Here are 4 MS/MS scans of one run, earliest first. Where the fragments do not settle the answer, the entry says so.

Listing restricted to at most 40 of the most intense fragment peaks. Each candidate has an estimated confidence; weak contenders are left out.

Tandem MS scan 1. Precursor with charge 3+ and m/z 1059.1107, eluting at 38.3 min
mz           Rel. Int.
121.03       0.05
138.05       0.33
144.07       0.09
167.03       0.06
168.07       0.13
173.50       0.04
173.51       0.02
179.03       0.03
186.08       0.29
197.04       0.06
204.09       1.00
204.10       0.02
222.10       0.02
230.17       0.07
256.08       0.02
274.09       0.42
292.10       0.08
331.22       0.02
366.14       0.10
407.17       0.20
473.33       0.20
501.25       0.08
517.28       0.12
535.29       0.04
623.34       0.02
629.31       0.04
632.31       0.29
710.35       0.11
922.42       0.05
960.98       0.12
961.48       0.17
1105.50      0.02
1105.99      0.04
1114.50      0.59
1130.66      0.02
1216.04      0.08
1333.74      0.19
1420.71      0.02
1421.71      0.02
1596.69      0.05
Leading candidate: unidentified

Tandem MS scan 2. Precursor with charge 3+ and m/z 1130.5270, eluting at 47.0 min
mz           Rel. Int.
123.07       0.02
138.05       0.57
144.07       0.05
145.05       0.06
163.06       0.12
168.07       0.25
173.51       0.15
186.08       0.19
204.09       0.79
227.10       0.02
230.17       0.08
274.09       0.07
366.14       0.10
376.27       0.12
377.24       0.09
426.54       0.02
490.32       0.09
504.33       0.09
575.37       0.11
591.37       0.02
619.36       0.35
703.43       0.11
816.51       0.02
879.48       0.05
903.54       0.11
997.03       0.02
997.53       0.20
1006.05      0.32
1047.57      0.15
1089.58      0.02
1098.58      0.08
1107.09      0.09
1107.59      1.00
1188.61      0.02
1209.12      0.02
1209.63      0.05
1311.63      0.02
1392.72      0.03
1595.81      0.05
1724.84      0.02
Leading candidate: (+229.16)-FLEPYN(+1378.48)DSIQAQK(+229.16)
Assignment confidence: highly likely
Other possibilities: -
Mods: a TMT 6/10/11-plex tag on the N-terminus, an N-glycan of composition HexNAc2Hex6 on N6 and a TMT 6/10/11-plex tag on K13; Molecular formula: C138[13C]8H231N21[15N]2O67; Precursor error: +0.2 ppm; Source protein: Sodium/potassium-transporting ATPase subunit beta-2 (ATP1B2, P14415); Residues whose order the peaks leave open: P4-Y5, N6-D7
Identified fragments: 376.27: y1 | 504.33: y2 | 575.37: y3 | 703.43: y4 | 816.51: y5 | 903.54: y6 | 1392.72: y10 | 377.24: b1 | 490.32: b2 | 619.36: b3 | 879.48: b5 | 591.37: a3 | 138.05: oxonium HexNAc fragment | 144.07: oxonium HexNAc fragment | 168.07: oxonium HexNAc-2H2O | 186.08: oxonium HexNAc-H2O | 204.09: oxonium HexNAc | 366.14: oxonium HexHexNAc | 1006.05: Y0(2+) | 1107.59: Y1(2+) | 1209.12: Y2(2+) | 227.10: int(EP) | 230.17: cleaved tag

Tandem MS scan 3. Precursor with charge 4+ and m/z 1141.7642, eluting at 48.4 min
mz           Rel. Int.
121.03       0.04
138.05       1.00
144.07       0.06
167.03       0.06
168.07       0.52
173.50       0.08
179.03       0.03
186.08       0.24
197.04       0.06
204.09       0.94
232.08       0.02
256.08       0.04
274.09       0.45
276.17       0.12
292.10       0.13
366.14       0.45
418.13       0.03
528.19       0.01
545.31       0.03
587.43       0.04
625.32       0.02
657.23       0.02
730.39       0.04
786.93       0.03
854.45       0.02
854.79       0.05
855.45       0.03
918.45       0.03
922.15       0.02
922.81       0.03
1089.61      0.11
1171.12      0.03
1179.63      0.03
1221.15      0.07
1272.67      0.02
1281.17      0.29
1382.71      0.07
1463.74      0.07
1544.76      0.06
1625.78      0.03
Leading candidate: (+229.16)-K(+229.16)VC(+57.02)QDC(+57.02)PLLAPLN(+2204.77)DTR with an M+1 precursor
Assignment confidence: highly likely
Other possibilities: -
Mods: a TMT 6/10/11-plex tag on the N-terminus, a TMT 6/10/11-plex tag on K1, carbamidomethylation on C3, carbamidomethylation on C6 and an N-glycan of composition HexNAc4Hex5NeuAc2 on N13; Molecular formula: C179[13C]8H310N32[15N]2O91S2; Source protein: Alpha-2-HS-glycoprotein (AHSG, P02765); Residues whose order the peaks leave open: V2-D5, P7-L8, A10-D14, T15-R16
Identified fragments: 276.17: y2 | 587.43: b1 | 1089.61: b5 | 545.31: b5(2+) | 625.32: b6(2+) | 730.39: b8(2+) | 786.93: b9(2+) | 138.05: oxonium HexNAc fragment | 144.07: oxonium HexNAc fragment | 168.07: oxonium HexNAc-2H2O | 186.08: oxonium HexNAc-H2O | 204.09: oxonium HexNAc | 274.09: oxonium NeuAc-H2O | 292.10: oxonium NeuAc | 366.14: oxonium HexHexNAc | 528.19: oxonium Hex2HexNAc | 657.23: oxonium HexHexNAcNeuAc | 854.45: Y1(3+) | 922.15: Y2(3+) | 1179.63: Y0(2+) | 1281.17: Y1(2+) | 1382.71: Y2(2+) | 1463.74: Y3(2+) | 1544.76: Y4(2+) | 1625.78: Y5(2+) | 854.79: Y1(3+) iso1

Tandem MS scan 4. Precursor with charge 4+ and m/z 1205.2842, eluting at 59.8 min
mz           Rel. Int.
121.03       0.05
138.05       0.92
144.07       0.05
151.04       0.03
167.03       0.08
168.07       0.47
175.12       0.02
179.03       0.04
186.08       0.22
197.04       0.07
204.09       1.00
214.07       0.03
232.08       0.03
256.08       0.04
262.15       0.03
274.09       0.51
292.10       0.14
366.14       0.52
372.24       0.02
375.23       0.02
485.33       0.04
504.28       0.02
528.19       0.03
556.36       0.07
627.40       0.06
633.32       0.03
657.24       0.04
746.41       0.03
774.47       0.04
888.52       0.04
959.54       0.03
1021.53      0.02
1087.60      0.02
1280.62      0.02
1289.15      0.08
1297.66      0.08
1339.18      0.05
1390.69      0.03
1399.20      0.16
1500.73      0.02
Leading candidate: (+229.16)-AALAAFNAQNNGSNFQLEEISR plus an N-glycan near 2223 Da; its composition is open, taking the precursor as the M+1 isotope peak
Assignment confidence: highly likely
Other possibilities: -
Identified fragments: 175.12: y1 | 262.15: y2 | 375.23: y3 | 504.28: y4 | 633.32: y5 | 746.41: y6 | 1021.53: y8 | 372.24: b2 | 485.33: b3 | 556.36: b4 | 627.40: b5 | 774.47: b6 | 888.52: b7 | 959.54: b8 | 1087.60: b9 | 138.05: oxonium HexNAc fragment | 144.07: oxonium HexNAc fragment | 168.07: oxonium HexNAc-2H2O | 186.08: oxonium HexNAc-H2O | 204.09: oxonium HexNAc | 366.14: oxonium HexHexNAc | 528.19: oxonium Hex2HexNAc | 1297.66: Y0(2+) | 1399.20: Y1(2+) | 1500.73: Y2(2+)

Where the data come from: The material is from Homo sapiens. The sample: material: pituitary tumour tissue; clinical group: non-functioning pituitary tumour; extract: TiO2 phosphopeptide enrichment; tmt channels: non-invasive/non-recurrent (126), invasive (127, 129), recurrent (130); fraction: bRPLC fraction 9. Peptides were produced with trypsin as the protease. Which instrument and fragmentation? LTQ Orbitrap and HCD.